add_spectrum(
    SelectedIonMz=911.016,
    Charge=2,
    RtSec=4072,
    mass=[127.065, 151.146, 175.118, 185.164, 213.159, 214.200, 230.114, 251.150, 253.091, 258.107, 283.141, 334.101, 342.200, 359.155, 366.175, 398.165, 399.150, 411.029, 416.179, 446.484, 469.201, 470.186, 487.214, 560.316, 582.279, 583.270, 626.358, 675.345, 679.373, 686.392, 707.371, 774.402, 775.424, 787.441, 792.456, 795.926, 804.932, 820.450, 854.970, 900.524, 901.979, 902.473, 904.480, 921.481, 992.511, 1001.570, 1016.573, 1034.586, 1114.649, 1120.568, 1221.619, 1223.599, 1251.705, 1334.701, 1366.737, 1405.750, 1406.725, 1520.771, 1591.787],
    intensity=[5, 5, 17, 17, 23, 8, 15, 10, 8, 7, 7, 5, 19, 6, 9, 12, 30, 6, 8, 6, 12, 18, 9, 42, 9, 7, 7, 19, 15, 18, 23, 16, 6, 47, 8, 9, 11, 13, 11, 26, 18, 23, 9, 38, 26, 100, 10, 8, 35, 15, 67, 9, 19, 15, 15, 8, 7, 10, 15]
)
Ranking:
#1 IVELDHLTITGAVNLGR [near certain]
Chemical formula: C80H137N23O25
Calculated monoisotopic mass: 1820.0156 Da
Bonds covered: 10 of 16
Ions assigned: y1 at 175.118, y7 at 686.392, y8 at 787.441, y9 at 900.524, y10 at 1001.570, y11 at 1114.649, y12 at 1251.705, y12 2+ at 626.358, y13 at 1366.737, y15 2+ at 804.932, b2 at 213.159, b3 at 342.200, b6 at 707.371, b7 at 820.450, b9 at 1034.586, y15-H2O 2+ at 795.926, b9-H2O at 1016.573, a2 at 185.164, a6 at 679.373, a7 at 792.456, int(HL) at 251.150, int(DH) at 253.091, int(LDH) at 366.175
Probably mixed in: QTADAITQAFVDGQSLR [z=2] - b2 at 230.114, b4 at 416.179, b5 at 487.214, y5 at 560.316, y7 at 774.402, y8 at 921.481, y9 at 992.511, y10 at 1120.568, y11 at 1221.619, y12 at 1334.701, y14 at 1520.771

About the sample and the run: Sample from Aspergillus brasiliensis CBS 101740. The sample: strain: CBS 101740; material: conidia; treatment: untreated control; dose: 0 J/cm2. Digestion enzyme: trypsin. The peptides were measured on Q Exactive HF.